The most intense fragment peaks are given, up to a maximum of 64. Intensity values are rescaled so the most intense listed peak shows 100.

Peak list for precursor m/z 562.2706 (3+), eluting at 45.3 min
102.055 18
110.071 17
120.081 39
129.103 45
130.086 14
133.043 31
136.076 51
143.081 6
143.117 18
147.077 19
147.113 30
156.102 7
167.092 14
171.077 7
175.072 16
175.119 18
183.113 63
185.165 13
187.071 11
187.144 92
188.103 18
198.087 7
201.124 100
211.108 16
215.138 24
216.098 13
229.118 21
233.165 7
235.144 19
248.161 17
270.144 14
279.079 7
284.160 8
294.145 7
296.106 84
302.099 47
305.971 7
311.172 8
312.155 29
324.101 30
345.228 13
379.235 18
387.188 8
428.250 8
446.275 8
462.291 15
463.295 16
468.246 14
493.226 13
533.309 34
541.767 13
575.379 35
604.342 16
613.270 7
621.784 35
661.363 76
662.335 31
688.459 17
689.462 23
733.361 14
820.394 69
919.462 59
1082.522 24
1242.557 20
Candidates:
#1 EVTIC[+57.0215]YVSAH[+57.0215]GYTK (75%)
#2 none of these (25%)
Neutral mass: 1683.790 Da
Peak annotations: 102.055 is a1 | 110.071 is imm H | 129.103 is y1-H2O | 130.086 is y1-NH3 | 133.043 is imm C(cam) | 136.076 is imm Y | 147.113 is y1 | 201.124 is a2 | 211.108 is b2-H2O | 229.118 is b2 | 248.161 is y2 | 312.155 is b3-H2O | 468.246 is y4 | 541.767 is y9^2 | 613.270 is y10-NH3^2 | 621.784 is y10^2 | 733.361 is y6 | 820.394 is y7 | 919.462 is y8 | 1082.522 is y9 | 1242.557 is y10

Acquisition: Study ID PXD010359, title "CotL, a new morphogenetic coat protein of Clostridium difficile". Species sampled: Clostridioides difficile 630. Conditions of this sample: strain: 630; material: spores; extract: total spore proteins, urea 8 M. For digestion, trypsin was used. Fragment spectra were generated by HCD and measured on Q Exactive HF.